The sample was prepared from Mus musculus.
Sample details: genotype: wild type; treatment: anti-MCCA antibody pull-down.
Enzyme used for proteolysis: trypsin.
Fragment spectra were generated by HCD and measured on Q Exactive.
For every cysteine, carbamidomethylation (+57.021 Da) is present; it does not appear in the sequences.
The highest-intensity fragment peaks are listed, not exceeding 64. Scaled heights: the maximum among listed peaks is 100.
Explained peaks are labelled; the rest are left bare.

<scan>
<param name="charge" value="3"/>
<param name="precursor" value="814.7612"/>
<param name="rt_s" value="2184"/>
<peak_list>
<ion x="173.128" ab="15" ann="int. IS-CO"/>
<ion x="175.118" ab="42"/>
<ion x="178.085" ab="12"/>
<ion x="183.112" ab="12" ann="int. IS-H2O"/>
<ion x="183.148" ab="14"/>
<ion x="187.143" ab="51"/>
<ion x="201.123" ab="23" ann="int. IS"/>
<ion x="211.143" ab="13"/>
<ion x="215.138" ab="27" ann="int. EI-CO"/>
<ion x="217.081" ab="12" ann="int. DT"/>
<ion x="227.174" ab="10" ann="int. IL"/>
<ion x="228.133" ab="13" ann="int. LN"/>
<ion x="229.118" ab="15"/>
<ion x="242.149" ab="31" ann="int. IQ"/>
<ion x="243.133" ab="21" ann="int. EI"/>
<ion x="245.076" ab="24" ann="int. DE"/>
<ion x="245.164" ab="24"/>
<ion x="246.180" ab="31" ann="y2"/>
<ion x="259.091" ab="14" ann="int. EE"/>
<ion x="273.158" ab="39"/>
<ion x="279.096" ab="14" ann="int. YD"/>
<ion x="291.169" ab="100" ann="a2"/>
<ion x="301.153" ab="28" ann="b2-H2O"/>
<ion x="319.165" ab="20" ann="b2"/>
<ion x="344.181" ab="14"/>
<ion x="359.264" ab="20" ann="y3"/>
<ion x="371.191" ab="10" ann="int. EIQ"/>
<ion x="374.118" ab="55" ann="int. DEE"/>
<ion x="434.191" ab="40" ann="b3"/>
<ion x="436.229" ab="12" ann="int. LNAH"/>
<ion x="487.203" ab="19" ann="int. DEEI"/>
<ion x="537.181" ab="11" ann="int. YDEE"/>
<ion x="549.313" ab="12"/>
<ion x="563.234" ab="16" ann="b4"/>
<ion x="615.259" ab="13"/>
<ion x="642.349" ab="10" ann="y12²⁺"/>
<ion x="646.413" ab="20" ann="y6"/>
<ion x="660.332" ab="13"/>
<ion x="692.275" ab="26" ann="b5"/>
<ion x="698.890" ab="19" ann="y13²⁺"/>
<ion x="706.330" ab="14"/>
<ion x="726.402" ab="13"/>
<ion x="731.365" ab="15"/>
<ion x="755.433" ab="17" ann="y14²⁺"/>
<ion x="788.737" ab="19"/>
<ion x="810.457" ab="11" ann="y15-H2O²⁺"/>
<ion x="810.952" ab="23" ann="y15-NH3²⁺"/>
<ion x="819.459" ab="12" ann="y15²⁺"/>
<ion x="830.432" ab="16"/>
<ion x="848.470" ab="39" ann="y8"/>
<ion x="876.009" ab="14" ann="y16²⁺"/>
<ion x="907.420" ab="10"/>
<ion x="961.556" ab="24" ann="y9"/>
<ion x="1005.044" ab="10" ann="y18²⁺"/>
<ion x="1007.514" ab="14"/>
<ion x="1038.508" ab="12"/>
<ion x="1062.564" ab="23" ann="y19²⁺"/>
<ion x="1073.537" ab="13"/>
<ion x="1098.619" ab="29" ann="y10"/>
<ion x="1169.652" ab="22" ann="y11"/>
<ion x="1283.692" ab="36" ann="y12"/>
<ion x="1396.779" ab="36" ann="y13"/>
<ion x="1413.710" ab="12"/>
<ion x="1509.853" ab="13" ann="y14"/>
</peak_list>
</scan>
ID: (+42.01)-LYDEEIQILNAHISDTSVIVK (confidence 85%)
Chemical formula: C109H176N26O37
Precursor mass error: -2.9 ppm
Explained intensity: 71%
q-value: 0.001
Observed mass: 2441.262 Da